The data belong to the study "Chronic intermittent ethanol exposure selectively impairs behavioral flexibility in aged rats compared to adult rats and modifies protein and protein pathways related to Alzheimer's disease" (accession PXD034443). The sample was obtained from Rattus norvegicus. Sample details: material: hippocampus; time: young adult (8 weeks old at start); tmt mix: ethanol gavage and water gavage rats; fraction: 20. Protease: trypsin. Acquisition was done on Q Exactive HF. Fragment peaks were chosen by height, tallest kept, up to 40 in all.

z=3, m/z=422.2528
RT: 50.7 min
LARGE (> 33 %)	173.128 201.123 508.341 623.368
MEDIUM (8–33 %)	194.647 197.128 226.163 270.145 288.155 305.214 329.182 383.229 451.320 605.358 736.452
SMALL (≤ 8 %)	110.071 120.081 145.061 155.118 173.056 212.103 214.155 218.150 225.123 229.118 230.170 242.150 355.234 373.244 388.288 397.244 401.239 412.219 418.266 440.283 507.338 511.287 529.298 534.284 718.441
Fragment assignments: 173.128 a2; 508.341 y2; 201.123 b2; 623.368 y3; 270.145 b3-H2O; 451.320 y1; 605.358 y3-H2O; 288.155 b3; 383.229 b4-H2O; 305.214 intact tag; 329.182 int SLQ; 226.163 y1(2+); 736.452 y4; 401.239 b4; 355.234 int LQI; 242.150 int LQ; 529.298 b5; 229.118 int ID; 511.287 b5-H2O; 718.441 y4-H2O; 145.061 int DG-CO; 373.244 a4; 214.155 int LQ-CO; 173.056 int DG
Proposed peptide: TVSLQIDGK(tmtpro)
Assignment confidence: secure
Theoretical neutral mass: 1263.7359 Da
Error: +0.5 ppm
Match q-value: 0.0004
Source protein: DIRAS family GTPase 2 (Diras2, A0A8I5ZKR8)
Precursor neutral mass: 1263.737 Da